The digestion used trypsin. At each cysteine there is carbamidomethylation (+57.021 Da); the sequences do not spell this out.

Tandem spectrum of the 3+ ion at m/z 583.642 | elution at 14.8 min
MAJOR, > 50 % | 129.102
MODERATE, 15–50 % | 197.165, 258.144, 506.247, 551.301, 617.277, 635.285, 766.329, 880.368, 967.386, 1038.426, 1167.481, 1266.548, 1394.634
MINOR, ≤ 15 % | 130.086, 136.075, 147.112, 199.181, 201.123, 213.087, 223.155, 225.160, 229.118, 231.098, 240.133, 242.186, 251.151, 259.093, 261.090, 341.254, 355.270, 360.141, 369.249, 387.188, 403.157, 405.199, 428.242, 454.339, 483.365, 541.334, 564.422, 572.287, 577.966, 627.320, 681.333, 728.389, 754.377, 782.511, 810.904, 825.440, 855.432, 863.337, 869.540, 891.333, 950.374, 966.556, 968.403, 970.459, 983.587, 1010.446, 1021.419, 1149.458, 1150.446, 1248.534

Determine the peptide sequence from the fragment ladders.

For the precursor at m/z 583.642 in charge state 3+, the neutral mass is 1747.904 Da.

Reading the y ions from the C-terminus, with water plus a proton (19.018) as the start:
y1 147.112: +128.094 = K
y3 405.199: +258.087 = tentatively E + E
y4 506.247: +101.048 = T
y5 635.285: +129.038 = E
y6 766.329: +131.044 = M
y7 880.368: +114.039 = N
y8 967.386: +87.018 = S
y9 1038.426: +71.040 = A
y10 1167.481: +129.055 = E
y11 1266.548: +99.067 = V
y12 1394.634: +128.086 = K
The whole peptide (MH+) lies 354.28 above the last y ion, matching a gap, not read here

Stepping through the b ions from the N-terminus, beginning from a proton (1.007):
b2 242.186: +241.179 = possibly K + L/I
b3 355.270: +113.084 = L/I
b4 483.365: +128.095 = K
b? 782.511: +299.146 = possibly L/I + W
b? 869.540: +87.029 = S
b? 983.587: +114.047 = N

Sequence with mass gaps: [241.179]LKVEASNMET[258.087]K. Read L as L or I.

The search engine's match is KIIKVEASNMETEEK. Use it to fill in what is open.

- KI: calculated 241.179, observed 241.179
- EE: calculated 258.085, observed 258.087
The peptide's calculated mass is 1747.903 Da.

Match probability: 0.99
Explained peaks:
mz,ion
147.11,y1
405.20,y3
506.25,y4
635.29,y5
766.33,y6
880.37,y7
967.39,y8
1038.43,y9
1167.48,y10
1266.55,y11
1394.63,y12
754.38,y13++
810.90,y14++
242.19,b2
355.27,b3
483.37,b4
782.51,b7
869.54,b8
983.59,b9
129.10,y1-H2O
130.09,y1-NH3
258.14,y2-H2O
387.19,y3-H2O
617.28,y5-H2O
863.34,y7-NH3
950.37,y8-NH3
1021.42,y9-NH3
1149.46,y10-H2O
1150.45,y10-NH3
1248.53,y11-H2O
225.16,b2-NH3
564.42,b5-H2O
966.56,b9-NH3
728.39,b13-H2O++
577.97,p-NH3+++
201.12,int. VE-CO
213.09,int. ET-H2O
229.12,int. VE
231.10,int. ET
259.09,int. EE
261.09,int. ME
341.25,int. IKV
360.14,int. ETE
454.34,int. IIKV
Probably mixed in: HISQSQVDDLAQHSGK (3+, m/z 583.96): b2 251.15, y6 627.32, b6 681.33, y8 855.43, y9 970.46, b9 1010.45